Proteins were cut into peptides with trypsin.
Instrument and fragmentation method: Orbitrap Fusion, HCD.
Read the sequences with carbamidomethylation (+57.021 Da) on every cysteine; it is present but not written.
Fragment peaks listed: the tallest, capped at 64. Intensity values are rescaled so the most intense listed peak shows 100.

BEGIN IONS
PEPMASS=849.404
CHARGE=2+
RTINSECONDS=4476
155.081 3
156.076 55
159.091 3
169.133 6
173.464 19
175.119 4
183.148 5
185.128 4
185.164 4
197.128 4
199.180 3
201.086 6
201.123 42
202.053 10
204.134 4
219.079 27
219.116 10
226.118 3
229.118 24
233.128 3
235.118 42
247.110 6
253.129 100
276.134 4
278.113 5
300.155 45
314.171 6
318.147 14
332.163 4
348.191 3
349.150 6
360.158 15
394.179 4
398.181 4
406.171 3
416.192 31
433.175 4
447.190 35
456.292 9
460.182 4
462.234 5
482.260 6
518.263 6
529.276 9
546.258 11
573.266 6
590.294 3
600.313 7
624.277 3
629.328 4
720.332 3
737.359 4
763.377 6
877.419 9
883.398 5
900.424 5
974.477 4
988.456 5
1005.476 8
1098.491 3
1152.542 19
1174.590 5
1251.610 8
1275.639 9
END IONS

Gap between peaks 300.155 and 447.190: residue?
A gap of 147.035 fits methionine (M) with oxidation, residue mass 147.035.

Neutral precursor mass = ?
Neutral mass = 2 × (m/z − 1.00728) = 1696.793 Da.

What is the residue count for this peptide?
The peptide is 14 residues long.

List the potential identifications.
DIAM(ox)VFQNYALYPH, probability 0.99

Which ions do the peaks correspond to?
253.129 y2 | 156.076 y1 | 300.155 b3 | 201.123 a2 | 235.118 y2-H2O | 447.190 b4 | 416.192 y3 | 219.079 internal AM(ox) | 229.118 b2 | 1152.542 y9 | 318.147 internal AM(ox)V | 546.258 b5 | 219.116 internal M(ox)V-CO | 877.419 y7 | 529.276 y4 | 1005.476 y8 | 1251.610 y10 | 600.313 y5 | 349.150 internal NYA | 763.377 y6 | 247.110 internal M(ox)V | 482.260 b5-CH4SO | 518.263 a5 | 278.113 internal NY | 988.456 y8-NH3 | 462.234 internal NYAL | 394.179 internal M(ox)VF | 398.181 y3-H2O | 332.163 internal IAM(ox) | 276.134 internal FQ | 185.128 internal IA | 629.328 b6-CH4SO | 1098.491 b9 | 406.171 internal QNY | 348.191 internal YAL

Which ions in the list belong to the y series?
y1, y2, y3, y4, y5, y6, y7, y8, y9 and y10.

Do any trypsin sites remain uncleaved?
No, none.

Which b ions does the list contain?
b2, b3, b4, b5 and b9.

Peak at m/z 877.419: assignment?
m/z 877.419 is labelled y7, which refers to the last 7 residues (NYALYPH), charge 1+.